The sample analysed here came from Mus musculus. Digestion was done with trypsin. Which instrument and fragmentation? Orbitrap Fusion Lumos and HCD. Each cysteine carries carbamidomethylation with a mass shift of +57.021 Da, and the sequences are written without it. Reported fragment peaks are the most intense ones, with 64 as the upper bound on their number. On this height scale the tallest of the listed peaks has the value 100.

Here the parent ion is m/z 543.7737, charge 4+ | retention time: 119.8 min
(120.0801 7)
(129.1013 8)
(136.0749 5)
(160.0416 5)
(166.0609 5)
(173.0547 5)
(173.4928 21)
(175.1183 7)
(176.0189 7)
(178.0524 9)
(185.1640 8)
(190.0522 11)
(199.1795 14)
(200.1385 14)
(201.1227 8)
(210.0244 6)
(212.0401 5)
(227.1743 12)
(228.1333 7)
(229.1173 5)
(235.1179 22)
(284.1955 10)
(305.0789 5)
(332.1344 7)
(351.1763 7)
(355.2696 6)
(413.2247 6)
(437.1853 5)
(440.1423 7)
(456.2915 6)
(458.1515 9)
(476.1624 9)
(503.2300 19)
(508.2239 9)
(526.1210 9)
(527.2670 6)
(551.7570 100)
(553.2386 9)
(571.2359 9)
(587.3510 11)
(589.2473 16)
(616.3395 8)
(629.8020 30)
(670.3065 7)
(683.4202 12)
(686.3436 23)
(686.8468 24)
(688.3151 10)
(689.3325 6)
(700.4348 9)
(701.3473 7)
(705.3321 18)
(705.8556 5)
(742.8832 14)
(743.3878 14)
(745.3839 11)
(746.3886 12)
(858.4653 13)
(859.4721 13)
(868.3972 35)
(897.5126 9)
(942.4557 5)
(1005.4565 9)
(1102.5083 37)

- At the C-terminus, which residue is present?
  That is arginine (R).

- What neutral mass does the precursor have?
  From (m/z − 1.00728) × 4 we get 2171.066 Da.

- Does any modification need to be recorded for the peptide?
  No, there is none to report.

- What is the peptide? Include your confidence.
  DGSTDLVLIGVPHYYEHTR 99%

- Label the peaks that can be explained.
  {"175.1183": "y1", "413.2247": "y3", "705.3321": "y5", "868.3972": "y6", "1005.4565": "y7", "503.2300": "y7^2+", "1102.5083": "y8", "551.7570": "y8^2+", "629.8020": "y10^2+", "686.3436": "y11^2+", "742.8832": "y12^2+", "173.0547": "b2", "476.1624": "b5", "589.2473": "b6", "688.3151": "b7", "458.1515": "b5-18", "571.2359": "b6-18", "670.3065": "b7-18", "199.1795": "int. LI-28", "201.1227": "int. DL-28", "227.1743": "int. LI", "229.1173": "int. DL", "235.1179": "int. PH", "284.1955": "int. LIG", "136.0749": "Imm-Y", "686.8468": "y11^2+ 13C", "743.3878": "y12^2+ 13C"}

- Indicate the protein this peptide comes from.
  Integrin alpha-D (Itgad, Q3V0T4), residues 478 to 496; number of other genes with the same peptide: 1.